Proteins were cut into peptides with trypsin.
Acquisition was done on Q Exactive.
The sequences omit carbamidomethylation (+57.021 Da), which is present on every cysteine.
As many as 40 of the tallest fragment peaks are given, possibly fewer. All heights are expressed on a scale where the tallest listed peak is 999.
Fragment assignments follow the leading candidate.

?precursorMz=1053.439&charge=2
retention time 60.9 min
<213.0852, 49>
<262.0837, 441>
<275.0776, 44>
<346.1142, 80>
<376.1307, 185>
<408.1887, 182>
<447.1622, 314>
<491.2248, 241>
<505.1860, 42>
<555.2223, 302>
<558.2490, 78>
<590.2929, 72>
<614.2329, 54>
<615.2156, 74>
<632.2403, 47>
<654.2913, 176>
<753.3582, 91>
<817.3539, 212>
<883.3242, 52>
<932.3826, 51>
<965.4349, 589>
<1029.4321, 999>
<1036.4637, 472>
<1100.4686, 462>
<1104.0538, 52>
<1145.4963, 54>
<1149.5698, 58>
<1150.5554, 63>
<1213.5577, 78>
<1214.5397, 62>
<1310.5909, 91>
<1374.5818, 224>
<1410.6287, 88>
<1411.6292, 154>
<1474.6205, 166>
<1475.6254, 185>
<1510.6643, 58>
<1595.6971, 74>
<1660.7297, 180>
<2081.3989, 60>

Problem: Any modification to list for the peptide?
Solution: Yep: oxidation on M15.

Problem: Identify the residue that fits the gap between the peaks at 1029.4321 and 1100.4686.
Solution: A gap of 71.0365 fits alanine (A), residue mass 71.0371.

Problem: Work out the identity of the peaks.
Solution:
m/z 1029.4321: y8
m/z 965.4349: y8-64
m/z 1036.4637: y9-64
m/z 1100.4686: y9
m/z 262.0837: b2
m/z 447.1622: b4
m/z 555.2223: y4
m/z 491.2248: y4-64
m/z 817.3539: y6
m/z 1475.6254: y12 13C
m/z 376.1307: b3
m/z 408.1887: y3
m/z 654.2913: y5
m/z 1474.6205: y12
m/z 753.3582: y6-64
m/z 1410.6287: y12-64
m/z 346.1142: internal CNA
m/z 1213.5577: y10
m/z 615.2156: b6-17
m/z 590.2929: y5-64
m/z 614.2329: b6-18
m/z 932.3826: y7
m/z 213.0852: internal PD
m/z 632.2403: b6
m/z 275.0776: internal CN

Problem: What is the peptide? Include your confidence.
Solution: TCNAGQTCIAPDYVM(ox)CTK [almost certain]

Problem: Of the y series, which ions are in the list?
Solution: y3, y4, y5, y6, y7, y8, y9, y10 and y12.